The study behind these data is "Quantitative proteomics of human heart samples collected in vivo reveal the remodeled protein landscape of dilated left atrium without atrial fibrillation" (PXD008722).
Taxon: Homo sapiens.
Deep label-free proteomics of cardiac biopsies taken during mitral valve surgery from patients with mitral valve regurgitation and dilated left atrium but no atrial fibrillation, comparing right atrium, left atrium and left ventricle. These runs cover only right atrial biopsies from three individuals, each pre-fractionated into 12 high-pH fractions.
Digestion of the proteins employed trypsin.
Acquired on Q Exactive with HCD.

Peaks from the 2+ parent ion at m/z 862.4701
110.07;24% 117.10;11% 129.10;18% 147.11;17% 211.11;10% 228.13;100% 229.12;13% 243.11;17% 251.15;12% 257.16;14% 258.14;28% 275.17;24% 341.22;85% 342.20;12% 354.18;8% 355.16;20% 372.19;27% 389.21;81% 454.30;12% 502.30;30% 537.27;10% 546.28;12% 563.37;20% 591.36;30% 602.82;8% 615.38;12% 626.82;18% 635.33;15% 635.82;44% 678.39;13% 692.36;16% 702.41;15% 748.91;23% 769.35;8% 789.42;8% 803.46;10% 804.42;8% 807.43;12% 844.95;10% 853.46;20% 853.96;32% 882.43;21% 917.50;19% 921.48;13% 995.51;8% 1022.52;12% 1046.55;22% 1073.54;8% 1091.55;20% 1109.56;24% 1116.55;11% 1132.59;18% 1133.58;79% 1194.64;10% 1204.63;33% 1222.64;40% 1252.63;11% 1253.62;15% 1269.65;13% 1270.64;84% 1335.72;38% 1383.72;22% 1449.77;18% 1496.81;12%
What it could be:
* VQLLHSQ[+0.9840]NTSLINQK (0.98)
Modifications: deamidation on Q7; Calculated mass: 1722.9264 Da; Mass error: -0.5 ppm; Matched intensity: 88%; Bond coverage: 13 of 14; Order not shown by the fragments: V1-Q2
Peak identities:
147.11	y1
275.17	y2
389.21	y3
502.30	y4
615.38	y5
702.41	y6
803.46	y7
917.50	y8
1046.55	y9
1133.58	y10
1270.64	y11
635.82	y11++
1383.72	y12
692.36	y12++
1496.81	y13
748.91	y13++
228.13	b2
341.22	b3
454.30	b4
591.36	b5
678.39	b6
807.43	b7
921.48	b8
1022.52	b9
1109.56	b10
1222.64	b11
1335.72	b12
1449.77	b13
789.42	b14++
129.10	y1-H2O
257.16	y2-H2O
258.14	y2-NH3
372.19	y3-NH3
1116.55	y10-NH3
1252.63	y11-H2O
1253.62	y11-NH3
626.82	y11-H2O++
804.42	y14-NH3++
211.11	b2-NH3
1091.55	b10-H2O
546.28	b10-H2O++
1204.63	b11-H2O
602.82	b11-H2O++
563.37	a5
1194.64	a11
853.46	prec-H2O++
853.96	prec-NH3++
243.11	int(NQ)
251.15	int(LH)
110.07	immonium H